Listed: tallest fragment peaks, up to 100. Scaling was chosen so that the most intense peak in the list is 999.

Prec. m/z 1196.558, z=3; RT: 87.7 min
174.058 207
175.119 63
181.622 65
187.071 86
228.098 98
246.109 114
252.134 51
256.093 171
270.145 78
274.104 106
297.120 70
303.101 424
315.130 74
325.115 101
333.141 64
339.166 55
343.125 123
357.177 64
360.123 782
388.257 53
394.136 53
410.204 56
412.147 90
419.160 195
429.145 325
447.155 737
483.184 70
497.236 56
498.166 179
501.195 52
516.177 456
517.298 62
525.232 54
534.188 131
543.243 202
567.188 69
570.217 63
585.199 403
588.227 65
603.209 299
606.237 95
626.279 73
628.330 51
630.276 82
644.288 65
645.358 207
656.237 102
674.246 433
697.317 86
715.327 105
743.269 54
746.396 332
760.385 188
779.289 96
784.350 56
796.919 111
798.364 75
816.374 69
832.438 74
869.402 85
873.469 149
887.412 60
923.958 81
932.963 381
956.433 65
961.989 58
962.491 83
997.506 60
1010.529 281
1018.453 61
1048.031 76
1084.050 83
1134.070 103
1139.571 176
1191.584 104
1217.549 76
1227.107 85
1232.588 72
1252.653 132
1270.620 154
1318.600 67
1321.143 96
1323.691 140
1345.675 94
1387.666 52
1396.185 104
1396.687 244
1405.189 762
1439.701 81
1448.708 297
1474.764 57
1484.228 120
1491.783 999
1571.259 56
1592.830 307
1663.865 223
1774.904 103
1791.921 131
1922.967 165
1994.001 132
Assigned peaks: 388.257 -> y3, 517.298 -> y4, 645.358 -> y5, 760.385 -> y6, 873.469 -> y7, 1010.529 -> y8, 1139.571 -> y9, 1252.653 -> y10, 1323.691 -> y11, 1491.783 -> y13, 746.396 -> y13^2, 1592.830 -> y14, 796.919 -> y14^2, 1663.865 -> y15, 832.438 -> y15^2, 1791.921 -> y16, 1922.967 -> y17, 961.989 -> y17^2, 1994.001 -> y18, 997.506 -> y18^2, 1048.031 -> y19^2, 1134.070 -> y21^2, 1191.584 -> y22^2, 1227.107 -> y23^2, 1270.620 -> y24^2, 1321.143 -> y25^2, 1405.189 -> y27^2, 1448.708 -> y28^2, 1484.228 -> y29^2, 1571.259 -> y31^2, 174.058 -> b1, 303.101 -> b2, 360.123 -> b3, 447.155 -> b4, 534.188 -> b5, 779.289 -> b8, 628.330 -> y5-NH3, 1474.764 -> y13-NH3, 1774.904 -> y16-NH3, 1396.185 -> y27-H2O^2, 1396.687 -> y27-NH3^2, 1439.701 -> y28-H2O^2, 429.145 -> b4-H2O, 516.177 -> b5-H2O, 603.209 -> b6-H2O, 674.246 -> b7-H2O, 419.160 -> a4, 187.071 -> int EG, 228.098 -> int SSA-H2O, 246.109 -> int SSA, 252.134 -> int PAT-H2O, 256.093 -> int EGS-H2O, 270.145 -> int PAT, 274.104 -> int EGS, 333.141 -> int SSSA, 357.177 -> int LDQ, 501.195 -> int DQEQ, 543.243 -> int PATSAD, 962.491 -> y17^2 M+1
Proposed peptide: [Acetyl]-MEGSSSASPATSADTATAMQATPAALEHLDQEQIK [99%]
Calculated mass: 3586.6403 Da | Matched intensity: 76% | Source protein: Ribosomal L1 domain-containing protein 1 (Rsl1d1, G3GWL7) | Location: 1-35

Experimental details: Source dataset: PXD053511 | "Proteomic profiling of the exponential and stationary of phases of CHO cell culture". Species: Cricetulus griseus. The proteins were cleaved with trypsin. Spectra were recorded on Orbitrap Eclipse using HCD fragmentation.